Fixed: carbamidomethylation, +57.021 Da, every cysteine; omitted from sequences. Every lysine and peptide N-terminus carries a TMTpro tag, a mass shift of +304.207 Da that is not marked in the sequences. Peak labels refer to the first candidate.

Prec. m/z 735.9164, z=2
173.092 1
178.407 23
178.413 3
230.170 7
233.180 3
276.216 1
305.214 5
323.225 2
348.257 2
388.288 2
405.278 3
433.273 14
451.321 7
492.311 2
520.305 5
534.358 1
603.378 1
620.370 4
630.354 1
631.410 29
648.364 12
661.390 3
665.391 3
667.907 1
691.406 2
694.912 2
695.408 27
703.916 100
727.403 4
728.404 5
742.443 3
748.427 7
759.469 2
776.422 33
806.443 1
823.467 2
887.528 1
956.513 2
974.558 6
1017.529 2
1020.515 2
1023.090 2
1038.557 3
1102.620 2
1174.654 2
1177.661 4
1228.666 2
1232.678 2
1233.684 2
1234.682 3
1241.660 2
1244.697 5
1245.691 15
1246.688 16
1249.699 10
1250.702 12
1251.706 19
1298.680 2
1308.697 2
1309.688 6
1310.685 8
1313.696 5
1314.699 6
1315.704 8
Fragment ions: 451.321 (y1); 695.408 (y3); 823.467 (y4); 1038.557 (y6); 433.273 (b1); 520.305 (b2); 648.364 (b3); 776.422 (b4); 1020.515 (b6); 534.358 (y2-CH4SO); 631.410 (y3-CH4SO); 759.469 (y4-CH4SO); 806.443 (y4-NH3); 887.528 (y5-CH4SO); 974.558 (y6-CH4SO); 630.354 (b3-H2O); 956.513 (b6-CH4SO); 405.278 (a1); 492.311 (a2); 620.370 (a3); 748.427 (a4); 703.916 (precursor-CH4SO++); 727.403 (precursor-NH3++); 305.214 (cleaved tag)
ID: QSQQPM(ox)K
Probability correct: 0.95
Precursor error: +1.7 ppm | Bonds covered: 5 of 6 | Species: Homo sapiens | Stretches of unproven order: P5-M6

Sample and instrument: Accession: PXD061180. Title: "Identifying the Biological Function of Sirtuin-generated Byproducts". The sample originates from Homo sapiens. Sample details: strain: HCT116; material: cell lysate; extract: soluble fraction after 48-58 °C heat gradient; multiplexed treatments: water control, O-acetyl-ADP-ribose, ADP-ribose, nicotinamide, NAD, AMP (1 mM each). Proteolytic enzyme: trypsin. Spectra were recorded on Orbitrap Fusion Lumos using HCD fragmentation.